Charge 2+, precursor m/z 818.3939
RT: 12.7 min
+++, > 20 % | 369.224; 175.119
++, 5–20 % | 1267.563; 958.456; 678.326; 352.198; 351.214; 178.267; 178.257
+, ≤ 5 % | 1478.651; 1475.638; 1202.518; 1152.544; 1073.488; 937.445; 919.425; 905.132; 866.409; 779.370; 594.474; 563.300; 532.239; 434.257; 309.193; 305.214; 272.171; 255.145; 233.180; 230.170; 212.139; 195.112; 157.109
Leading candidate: [TMTpro]-EEDTSAGTGDPPR (confidence 99%)
Calculated mass: 1634.7708 Da | Share of listed intensity explained: 86% | Bond coverage: 10 of 12 | Protein: Ubiquitin carboxyl-terminal hydrolase 5 (Usp5, P56399) | Neutral mass: 1634.773 Da | Residues the ladder does not order: G7-G9
Fragment assignments: y1 175.119, y2 272.171, y3 369.224, y10 958.456, y11 1073.488, y12 1202.518, b1 434.257, b2 563.300, b3 678.326, b4 779.370, b5 866.409, b6 937.445, b9 1152.544, b10 1267.563, y1-H2O 157.109, y2-NH3 255.145, y3-H2O 351.214, y3-NH3 352.198, b6-H2O 919.425, internal PP 195.112, intact tag 305.214

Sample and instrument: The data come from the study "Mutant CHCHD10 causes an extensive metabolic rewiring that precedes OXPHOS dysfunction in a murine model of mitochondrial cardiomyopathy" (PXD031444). The origin of the sample is Mus musculus. Recorded for this sample: material: heart. The protein sample was treated with trypsin for digestion. The peptide ions were fragmented by HCD; the mass spectrometer was Orbitrap Fusion Lumos.